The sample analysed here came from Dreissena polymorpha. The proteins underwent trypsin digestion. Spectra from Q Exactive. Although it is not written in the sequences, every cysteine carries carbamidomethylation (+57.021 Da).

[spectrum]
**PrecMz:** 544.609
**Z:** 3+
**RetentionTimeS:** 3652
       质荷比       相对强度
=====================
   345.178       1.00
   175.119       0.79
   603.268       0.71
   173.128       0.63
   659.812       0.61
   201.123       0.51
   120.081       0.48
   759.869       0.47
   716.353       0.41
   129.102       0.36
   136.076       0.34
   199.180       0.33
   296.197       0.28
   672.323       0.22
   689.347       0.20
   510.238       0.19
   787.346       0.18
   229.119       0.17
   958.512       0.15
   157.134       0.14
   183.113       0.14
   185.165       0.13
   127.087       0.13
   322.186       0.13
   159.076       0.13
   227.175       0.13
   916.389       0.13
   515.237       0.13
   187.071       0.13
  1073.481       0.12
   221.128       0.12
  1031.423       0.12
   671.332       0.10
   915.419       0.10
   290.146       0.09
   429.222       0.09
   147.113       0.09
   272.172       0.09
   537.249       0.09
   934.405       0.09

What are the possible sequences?
1. LSLLDASQDGWRDR, 99%

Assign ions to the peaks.
175.119: y1
290.146: y2
689.347: y5
345.178: y5++
510.238: y8++
603.268: y10++
659.812: y11++
716.353: y12++
759.869: y13++
201.123: b2
429.222: y3-NH3
671.332: y5-H2O
672.323: y5-NH3
787.346: y6-NH3
1073.481: y9-NH3
183.113: b2-H2O
296.197: b3-H2O
173.128: a2
159.076: int(AS)
187.071: int(DA)
199.180: int(LL-CO)
227.175: int(LL)
229.119: int(LD)
515.237: int(DGWR)

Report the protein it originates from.
HP domain-containing protein (DPMN_182050, A0A9D4DGE7), residues 148 to 161.

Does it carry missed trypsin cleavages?
Number missed: 1, directly after R12.